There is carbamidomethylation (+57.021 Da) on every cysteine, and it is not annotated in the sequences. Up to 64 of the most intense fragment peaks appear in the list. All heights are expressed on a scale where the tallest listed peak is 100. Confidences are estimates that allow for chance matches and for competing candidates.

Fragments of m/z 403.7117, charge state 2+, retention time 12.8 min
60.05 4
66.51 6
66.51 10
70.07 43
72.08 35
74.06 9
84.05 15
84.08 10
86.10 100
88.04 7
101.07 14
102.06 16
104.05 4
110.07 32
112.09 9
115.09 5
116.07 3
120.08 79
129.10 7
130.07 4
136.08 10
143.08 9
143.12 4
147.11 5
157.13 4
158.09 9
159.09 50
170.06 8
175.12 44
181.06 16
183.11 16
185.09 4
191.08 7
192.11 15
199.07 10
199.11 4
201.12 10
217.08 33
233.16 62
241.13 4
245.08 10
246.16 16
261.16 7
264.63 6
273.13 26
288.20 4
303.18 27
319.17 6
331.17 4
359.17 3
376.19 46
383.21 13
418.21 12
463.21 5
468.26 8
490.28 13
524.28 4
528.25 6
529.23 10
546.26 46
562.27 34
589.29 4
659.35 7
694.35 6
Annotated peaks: immonium Q-NH3 (84.05), immonium L/I (86.10), immonium D (88.04), immonium Q (101.07), immonium R-NH3 (112.09), immonium F (120.08), y1-NH3 (158.09), y1 (175.12), a2 (233.16), y2 (246.16), b2 (261.16), y5-H2O 2+ (264.63), y3 (303.18), y4 (418.21), y5-H2O (528.25), y5-NH3 (529.23), y5 (546.26), y6 (659.35)
Suggested sequence: FIQDGAR, probability 95%
PTMs: none | Chemical formula: C35H55N11O11 | Calculated mass: 805.4083 Da | Bond coverage: 6 of 6 | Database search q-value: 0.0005 | Precursor neutral mass: 805.409 Da | Order taken from the database: none

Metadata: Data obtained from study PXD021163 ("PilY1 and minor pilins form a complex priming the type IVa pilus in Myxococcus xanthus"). Source species: Myxococcus xanthus DK 1622. Conditions of this sample: strain: DK1622 derivative. Digestion of the proteins employed trypsin. Acquisition instrument: Q Exactive.